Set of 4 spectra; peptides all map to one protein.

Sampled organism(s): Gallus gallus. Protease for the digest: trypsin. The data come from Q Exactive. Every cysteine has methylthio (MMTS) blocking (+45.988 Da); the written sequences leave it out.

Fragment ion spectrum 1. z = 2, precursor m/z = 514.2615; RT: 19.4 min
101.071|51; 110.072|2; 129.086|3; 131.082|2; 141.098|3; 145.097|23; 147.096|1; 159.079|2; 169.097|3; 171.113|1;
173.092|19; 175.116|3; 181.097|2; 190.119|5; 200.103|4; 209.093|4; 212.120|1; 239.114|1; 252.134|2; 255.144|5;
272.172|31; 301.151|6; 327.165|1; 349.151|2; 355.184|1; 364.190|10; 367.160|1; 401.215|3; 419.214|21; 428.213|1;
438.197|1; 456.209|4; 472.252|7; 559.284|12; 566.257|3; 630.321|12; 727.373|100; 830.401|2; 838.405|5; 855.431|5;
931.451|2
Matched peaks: 272.172 y2 +PR | 401.215 y3 +E | 472.252 y4 +A | 559.284 y5 +S | 630.321 y6 +A | 727.373 y7 +P | 364.190 y7^2 | 855.431 y8 +Q | 173.092 b2 +TA | 301.151 b3 +Q | 255.144 y2-NH3 | 355.184 y7-H2O^2 | 838.405 y8-NH3 | 419.214 y8-H2O^2 | 145.097 a2 | 169.097 int(PA) | 200.103 int(AQ) | 327.165 int(PASA) | 456.209 int(PASAE) | 101.071 immonium Q
Hits: {"TAQPASAEPR": "99%"}

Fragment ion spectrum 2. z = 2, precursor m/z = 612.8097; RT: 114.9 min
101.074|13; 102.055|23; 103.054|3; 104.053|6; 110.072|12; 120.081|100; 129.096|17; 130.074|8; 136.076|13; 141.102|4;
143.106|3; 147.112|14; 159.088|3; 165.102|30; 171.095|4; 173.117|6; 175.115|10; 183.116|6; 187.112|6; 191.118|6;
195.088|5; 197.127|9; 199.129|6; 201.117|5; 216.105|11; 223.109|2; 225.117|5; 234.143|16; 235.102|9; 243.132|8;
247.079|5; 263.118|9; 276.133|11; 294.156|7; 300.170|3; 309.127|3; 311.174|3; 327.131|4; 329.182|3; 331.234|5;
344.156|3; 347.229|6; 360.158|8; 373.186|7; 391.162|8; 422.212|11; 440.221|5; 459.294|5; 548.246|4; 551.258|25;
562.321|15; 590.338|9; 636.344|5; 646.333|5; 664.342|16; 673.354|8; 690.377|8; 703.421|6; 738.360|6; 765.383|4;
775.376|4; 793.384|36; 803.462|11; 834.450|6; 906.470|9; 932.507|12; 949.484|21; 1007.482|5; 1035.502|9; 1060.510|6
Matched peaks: 147.112 y1 +K | 331.234 y3 +LA | 459.294 y4 +Q | 590.338 y5 +M | 703.421 y6 +L | 834.450 y7 +M | 949.484 y8 +D | 276.133 b2 +FQ | 391.162 b3 +D | 1007.482 b8 | 1060.510 b9-H2O | 360.158 int(DML) | 104.053 immonium M | 120.081 immonium F
Hits: {"FQDMLMQLAK": "99%"}

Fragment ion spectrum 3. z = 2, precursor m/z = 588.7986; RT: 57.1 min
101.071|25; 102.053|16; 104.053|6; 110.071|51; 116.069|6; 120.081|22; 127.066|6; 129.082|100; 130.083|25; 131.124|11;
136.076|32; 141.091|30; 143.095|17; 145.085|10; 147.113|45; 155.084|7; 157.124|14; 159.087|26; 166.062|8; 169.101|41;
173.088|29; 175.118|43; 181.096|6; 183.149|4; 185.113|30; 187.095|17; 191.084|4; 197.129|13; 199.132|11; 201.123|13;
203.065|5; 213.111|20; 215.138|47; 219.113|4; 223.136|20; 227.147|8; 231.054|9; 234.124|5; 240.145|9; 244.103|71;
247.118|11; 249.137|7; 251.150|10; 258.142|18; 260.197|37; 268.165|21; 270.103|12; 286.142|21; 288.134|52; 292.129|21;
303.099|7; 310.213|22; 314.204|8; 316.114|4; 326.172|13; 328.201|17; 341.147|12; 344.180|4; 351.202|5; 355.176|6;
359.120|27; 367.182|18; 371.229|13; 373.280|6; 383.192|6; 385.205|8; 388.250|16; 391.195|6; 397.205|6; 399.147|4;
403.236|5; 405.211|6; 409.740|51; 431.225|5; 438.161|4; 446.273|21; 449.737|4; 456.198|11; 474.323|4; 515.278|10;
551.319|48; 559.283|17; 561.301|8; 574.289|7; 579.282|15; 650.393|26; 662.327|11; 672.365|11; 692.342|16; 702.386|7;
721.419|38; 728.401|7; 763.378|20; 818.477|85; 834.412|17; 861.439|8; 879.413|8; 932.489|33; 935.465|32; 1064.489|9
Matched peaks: 147.113 y1 +K | 260.197 y2 +L | 551.319 y4 +YQ | 650.393 y5 +V | 721.419 y6 +A | 818.477 y7 +P | 409.740 y7^2 | 359.120 b4 | 371.229 y3-NH3 | 438.161 b5-H2O | 101.071 a2 | 268.165 int(PAV) | 383.192 int(DPAV) | 391.195 int(VYQ) | 405.211 int(YQL) | 431.225 int(PAVY) | 559.283 int(PAVYQ) | 136.076 immonium Y
Hits: {"AGDDPAVYQLK": "99%"}

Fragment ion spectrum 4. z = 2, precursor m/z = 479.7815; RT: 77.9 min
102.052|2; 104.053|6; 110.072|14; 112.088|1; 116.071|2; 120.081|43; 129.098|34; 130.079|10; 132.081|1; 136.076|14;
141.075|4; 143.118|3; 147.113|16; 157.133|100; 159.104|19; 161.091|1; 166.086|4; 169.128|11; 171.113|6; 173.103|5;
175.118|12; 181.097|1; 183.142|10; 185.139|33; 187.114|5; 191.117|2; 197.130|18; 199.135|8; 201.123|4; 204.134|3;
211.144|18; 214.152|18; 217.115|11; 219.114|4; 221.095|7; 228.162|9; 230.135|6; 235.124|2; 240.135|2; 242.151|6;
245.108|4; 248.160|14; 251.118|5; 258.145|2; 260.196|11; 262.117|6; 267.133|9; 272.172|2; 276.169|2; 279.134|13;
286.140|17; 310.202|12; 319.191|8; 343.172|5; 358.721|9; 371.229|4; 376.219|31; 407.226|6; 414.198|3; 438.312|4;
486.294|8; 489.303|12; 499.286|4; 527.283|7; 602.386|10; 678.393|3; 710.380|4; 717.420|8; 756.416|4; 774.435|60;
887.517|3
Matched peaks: 147.113 y1 +K | 248.160 y2 +T | 376.219 y4 +GA | 489.303 y5 +I | 602.386 y6 +L | 717.420 y7 +D | 774.435 y8 +G | 887.517 y9 +L | 242.151 b3 +ALG | 756.416 y8-H2O | 157.133 a2 | 214.152 a3 | 286.140 int(LGD)
Hits: {"ALGDLIGATK": "99%"}

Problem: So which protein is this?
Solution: Talin-1 (TLN1, P54939).